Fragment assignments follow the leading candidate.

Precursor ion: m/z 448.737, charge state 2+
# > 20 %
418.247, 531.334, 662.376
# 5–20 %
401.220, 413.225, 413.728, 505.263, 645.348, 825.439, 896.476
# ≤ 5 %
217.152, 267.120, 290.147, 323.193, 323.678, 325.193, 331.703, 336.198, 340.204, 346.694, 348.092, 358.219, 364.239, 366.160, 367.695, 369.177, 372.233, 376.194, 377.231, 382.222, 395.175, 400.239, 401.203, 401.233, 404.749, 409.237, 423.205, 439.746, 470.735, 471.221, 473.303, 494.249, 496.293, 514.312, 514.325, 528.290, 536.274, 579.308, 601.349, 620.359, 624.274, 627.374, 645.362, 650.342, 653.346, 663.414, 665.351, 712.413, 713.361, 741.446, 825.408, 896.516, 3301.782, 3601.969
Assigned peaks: 290.147 y2+ +DR, 418.247 y3+ +K, 531.334 y4+ +I, 662.376 y5+ +M, 825.439 y6+ +Y, 413.225 y6++, 400.239 y3-H2O+, 401.220 y3-NH3+, 514.312 y4-NH3+, 645.348 y5-NH3+, 896.476 precursor+
Best hit: AYMIKDR, high, 99%
Elemental formula: C39H65N11O11S | Theoretical neutral mass: 895.4586 Da | Explained intensity: 63% | Bond coverage: 5 of 6 | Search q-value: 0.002 | Order not fixed by the main ion series: D6-R7

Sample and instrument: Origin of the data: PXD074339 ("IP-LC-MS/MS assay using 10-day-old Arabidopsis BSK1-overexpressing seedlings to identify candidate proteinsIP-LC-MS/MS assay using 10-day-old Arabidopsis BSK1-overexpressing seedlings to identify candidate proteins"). The sample analysed here came from Arabidopsis thaliana. The study seeks proteins that interact with the kinase BSK1 in Arabidopsis. The sample: material: seedlings; time: 10 days; extract: anti-GFP immunoprecipitation. Proteolysis: trypsin. Instrument: timsTOF Pro (fragmentation by CID).